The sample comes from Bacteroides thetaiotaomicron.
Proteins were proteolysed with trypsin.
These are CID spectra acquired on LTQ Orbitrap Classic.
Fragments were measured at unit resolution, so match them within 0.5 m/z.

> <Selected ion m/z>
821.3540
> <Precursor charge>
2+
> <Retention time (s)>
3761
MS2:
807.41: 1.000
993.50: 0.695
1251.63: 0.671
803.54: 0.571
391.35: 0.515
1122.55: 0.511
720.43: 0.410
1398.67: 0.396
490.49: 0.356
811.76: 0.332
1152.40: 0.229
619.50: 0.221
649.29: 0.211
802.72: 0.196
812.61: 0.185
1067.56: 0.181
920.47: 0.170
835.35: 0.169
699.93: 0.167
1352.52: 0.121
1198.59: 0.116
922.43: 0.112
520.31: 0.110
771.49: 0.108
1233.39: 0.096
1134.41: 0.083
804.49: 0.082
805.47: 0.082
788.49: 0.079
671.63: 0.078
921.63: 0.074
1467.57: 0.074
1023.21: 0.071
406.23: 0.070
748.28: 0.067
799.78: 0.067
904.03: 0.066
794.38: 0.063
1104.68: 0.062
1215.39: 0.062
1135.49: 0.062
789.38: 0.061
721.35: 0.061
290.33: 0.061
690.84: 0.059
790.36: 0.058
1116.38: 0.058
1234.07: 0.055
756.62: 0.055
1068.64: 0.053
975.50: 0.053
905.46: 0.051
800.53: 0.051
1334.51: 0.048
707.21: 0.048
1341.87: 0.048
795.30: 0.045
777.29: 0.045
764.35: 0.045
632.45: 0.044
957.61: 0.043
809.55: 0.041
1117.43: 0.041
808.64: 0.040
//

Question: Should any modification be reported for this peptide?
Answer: No.

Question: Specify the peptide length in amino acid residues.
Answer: The peptide has 13 residues.

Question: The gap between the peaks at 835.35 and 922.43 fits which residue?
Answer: With a residue mass of 87.03, serine (S) matches the gap of 87.08.

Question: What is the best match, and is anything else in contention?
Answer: NEFEEWSTEVTDR
How sure: confident, 99%

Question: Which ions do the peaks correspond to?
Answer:
- 290.33: y2
- 391.35: y3
- 490.49: y4
- 619.50: y5
- 720.43: y6
- 807.41: y7
- 993.50: y8
- 1122.55: y9
- 1251.63: y10
- 1398.67: y11
- 699.93: y11(2+)
- 764.35: y12(2+)
- 520.31: b4
- 649.29: b5
- 835.35: b6
- 922.43: b7
- 1152.40: b9
- 1352.52: b11
- 1467.57: b12
- 975.50: y8-H2O
- 1104.68: y9-H2O
- 690.84: y11-H2O(2+)
- 905.46: b7-NH3
- 1134.41: b9-H2O
- 721.35: y6 M+1